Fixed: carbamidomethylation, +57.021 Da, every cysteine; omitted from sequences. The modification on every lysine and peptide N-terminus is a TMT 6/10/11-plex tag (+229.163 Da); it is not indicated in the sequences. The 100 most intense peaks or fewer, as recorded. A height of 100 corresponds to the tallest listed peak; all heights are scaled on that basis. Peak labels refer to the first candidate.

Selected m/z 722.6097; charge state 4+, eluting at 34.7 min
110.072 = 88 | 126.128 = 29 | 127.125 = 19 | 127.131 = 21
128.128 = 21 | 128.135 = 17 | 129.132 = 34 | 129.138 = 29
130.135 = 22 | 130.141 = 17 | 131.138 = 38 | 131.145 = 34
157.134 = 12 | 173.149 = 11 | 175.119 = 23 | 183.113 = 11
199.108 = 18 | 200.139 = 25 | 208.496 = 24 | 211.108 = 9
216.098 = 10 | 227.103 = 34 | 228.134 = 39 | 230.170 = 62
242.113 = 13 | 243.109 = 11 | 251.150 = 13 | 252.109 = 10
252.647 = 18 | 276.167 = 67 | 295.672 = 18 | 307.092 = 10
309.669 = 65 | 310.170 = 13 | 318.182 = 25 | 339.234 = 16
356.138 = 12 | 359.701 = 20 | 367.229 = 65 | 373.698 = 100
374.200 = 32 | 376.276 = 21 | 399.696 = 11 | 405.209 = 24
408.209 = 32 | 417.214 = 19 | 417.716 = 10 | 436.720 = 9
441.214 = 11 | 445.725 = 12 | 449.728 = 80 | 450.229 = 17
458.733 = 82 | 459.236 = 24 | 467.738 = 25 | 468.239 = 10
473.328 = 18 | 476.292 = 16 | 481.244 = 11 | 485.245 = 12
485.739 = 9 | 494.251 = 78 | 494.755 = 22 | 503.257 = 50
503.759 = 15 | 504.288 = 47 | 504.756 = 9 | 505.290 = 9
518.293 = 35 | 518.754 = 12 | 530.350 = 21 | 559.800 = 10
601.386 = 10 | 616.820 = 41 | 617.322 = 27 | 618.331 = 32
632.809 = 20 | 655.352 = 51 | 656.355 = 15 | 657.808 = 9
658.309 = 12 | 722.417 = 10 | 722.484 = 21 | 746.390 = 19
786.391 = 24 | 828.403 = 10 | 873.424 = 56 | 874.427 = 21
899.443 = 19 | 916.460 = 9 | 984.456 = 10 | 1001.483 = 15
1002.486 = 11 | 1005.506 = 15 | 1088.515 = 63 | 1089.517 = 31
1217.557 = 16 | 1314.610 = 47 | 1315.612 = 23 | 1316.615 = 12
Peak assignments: 175.12 -> y1; 276.17 -> y2; 405.21 -> y3; 518.29 -> y4; 655.35 -> y5; 786.39 -> y6; 873.42 -> y7; 1001.48 -> y8; 1088.52 -> y9; 1217.56 -> y10; 1314.61 -> y11; 657.81 -> y11²⁺; 367.23 -> b1; 504.29 -> b2; 252.65 -> b2²⁺; 618.33 -> b3; 309.67 -> b3²⁺; 746.39 -> b4; 373.70 -> b4²⁺; 417.21 -> b5²⁺; 467.74 -> b6²⁺; 1005.51 -> b7; 503.26 -> b7²⁺; 559.80 -> b8²⁺; 616.82 -> b9²⁺; 984.46 -> y8-NH3; 408.21 -> b5-H2O²⁺; 916.46 -> b6-H2O; 458.73 -> b6-H2O²⁺; 494.25 -> b7-H2O²⁺; 339.23 -> a1; 476.29 -> a2; 199.11 -> int(PE-CO); 200.14 -> int(IN-CO); 216.10 -> int(QS); 227.10 -> int(PE); 228.13 -> int(IN); 243.11 -> int(NQ); 251.15 -> int(HL); 252.11 -> int(HN); 356.14 -> int(SMH); 110.07 -> H immonium; 230.17 -> whole tag; 126.13 -> tag reporter; 127.13 -> tag reporter; 127.13 -> tag reporter; 128.13 -> tag reporter; 128.14 -> tag reporter; 129.13 -> tag reporter; 129.14 -> tag reporter; 130.14 -> tag reporter; 130.14 -> tag reporter; 131.14 -> tag reporter; 131.15 -> tag reporter; 310.17 -> b3²⁺ iso1; 374.20 -> b4²⁺ iso1; 417.72 -> b5²⁺ iso1; 459.24 -> b6-H2O²⁺ iso1; 468.24 -> b6²⁺ iso1; 494.76 -> b7-H2O²⁺ iso1; 503.76 -> b7²⁺ iso1; 505.29 -> b2 iso1; 617.32 -> b9²⁺ iso1; 656.36 -> y5 iso1; 658.31 -> y11²⁺ iso1; 874.43 -> y7 iso1; 1002.49 -> y8 iso1; 1089.52 -> y9 iso1; 1315.61 -> y11 iso1; 1316.62 -> y11 iso2
Suggested sequence: HHNQSTAINLNNPESQSMHLETR (prob. 99%)
PTMs: only the fixed ones
Molecular formula: C116[13C]4H192N39[15N]O41S
Precursor mass error: +3.6 ppm
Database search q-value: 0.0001
Organism: Homo sapiens
Order not fixed by the main ion series: L10-N12

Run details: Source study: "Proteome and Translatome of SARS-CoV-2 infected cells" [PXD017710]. The sample analysed here came from Homo sapiens. Experimental condition: run type: fraction series; material: cells; fraction: 8. The proteins were cleaved with trypsin. Instrument: Q Exactive HF (fragmentation by HCD).